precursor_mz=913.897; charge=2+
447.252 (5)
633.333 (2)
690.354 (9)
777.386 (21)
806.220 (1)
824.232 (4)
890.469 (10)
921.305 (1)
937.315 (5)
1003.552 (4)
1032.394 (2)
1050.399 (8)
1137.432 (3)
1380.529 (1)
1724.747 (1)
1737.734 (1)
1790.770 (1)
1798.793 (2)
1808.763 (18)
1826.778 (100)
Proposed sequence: unassigned
Observed mass: 1825.779 Da

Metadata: Proteolysis was carried out with trypsin. Peptides were fragmented with CID and the spectra were recorded on timsTOF Pro.